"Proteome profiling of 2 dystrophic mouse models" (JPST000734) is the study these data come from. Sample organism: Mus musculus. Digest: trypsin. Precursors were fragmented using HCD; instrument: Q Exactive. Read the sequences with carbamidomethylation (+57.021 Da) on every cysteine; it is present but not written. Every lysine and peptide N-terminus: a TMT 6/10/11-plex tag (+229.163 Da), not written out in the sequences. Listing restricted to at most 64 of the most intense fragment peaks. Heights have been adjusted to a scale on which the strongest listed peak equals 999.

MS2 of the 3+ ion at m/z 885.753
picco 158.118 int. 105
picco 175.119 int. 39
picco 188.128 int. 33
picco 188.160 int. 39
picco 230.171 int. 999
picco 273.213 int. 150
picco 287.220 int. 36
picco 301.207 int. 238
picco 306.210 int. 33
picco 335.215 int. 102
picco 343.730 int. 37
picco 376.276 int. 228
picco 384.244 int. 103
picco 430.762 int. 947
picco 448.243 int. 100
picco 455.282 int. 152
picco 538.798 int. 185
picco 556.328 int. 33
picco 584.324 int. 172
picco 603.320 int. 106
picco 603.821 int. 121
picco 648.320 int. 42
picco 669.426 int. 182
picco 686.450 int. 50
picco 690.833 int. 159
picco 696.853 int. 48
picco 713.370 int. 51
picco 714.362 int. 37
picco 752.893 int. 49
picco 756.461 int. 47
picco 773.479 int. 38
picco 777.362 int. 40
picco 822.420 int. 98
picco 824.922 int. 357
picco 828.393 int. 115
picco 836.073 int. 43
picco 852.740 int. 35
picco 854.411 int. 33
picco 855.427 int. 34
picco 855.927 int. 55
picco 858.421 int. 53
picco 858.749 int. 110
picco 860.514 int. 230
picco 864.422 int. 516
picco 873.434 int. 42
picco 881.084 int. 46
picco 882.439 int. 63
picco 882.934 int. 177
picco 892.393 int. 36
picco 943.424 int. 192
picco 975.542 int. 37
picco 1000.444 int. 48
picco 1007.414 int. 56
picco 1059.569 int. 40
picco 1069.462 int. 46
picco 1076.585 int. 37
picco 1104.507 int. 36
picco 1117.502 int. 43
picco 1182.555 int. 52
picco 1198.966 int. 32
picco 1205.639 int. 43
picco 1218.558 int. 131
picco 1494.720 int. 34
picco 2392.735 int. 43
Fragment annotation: cleaved tag at 230.171; y(6)++ at 430.762; prec-CH4SO+++ at 864.422; y(14)++ at 824.922; b(1) at 301.207; y(6) at 860.514; y(1) at 376.276; b(7)-CH4SO at 943.424; y(8)++ at 538.798; y(4)-NH3 at 669.426; b(4)-CH4SO at 584.324; b(3)-CH4SO at 455.282; a(1) at 273.213; y(9)++ iso1 at 603.821; b(6)-CH4SO at 828.393; y(9)++ at 603.320; b(2)-CH4SO at 384.244; y(4)-NH3++ at 335.215; b(2) at 448.243; y(15)++ at 882.439; b(7) at 1007.414; b(5)-CH4SO at 713.370; y(4) at 686.450; y(12)++ at 752.893; b(8)-CH4SO at 1000.444; y(5)-NH3 at 756.461; y(9) at 1205.639; y(15)-H2O++ at 873.434; b(4) at 648.320; y(8)-NH3 at 1059.569; b(5) at 777.362; y(5) at 773.479; y(8) at 1076.585; y(4)++ at 343.730; y(7) at 975.542; b(6) at 892.393; y(19)++ at 1104.507
Top hit: AM[Oxidation]AEEDN[Deamidated]GSIGEETDSSPGRK
Probability: 99%
Chemical formula: C101[13C]8H177N27[15N]2O45S
Bond coverage: 14 of 20
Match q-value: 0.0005
Protein: Stromal interaction molecule 1 (Stim1, P70302)
Order not shown by the fragments: A3-E4, G8-S9, I10-E12, P18-R20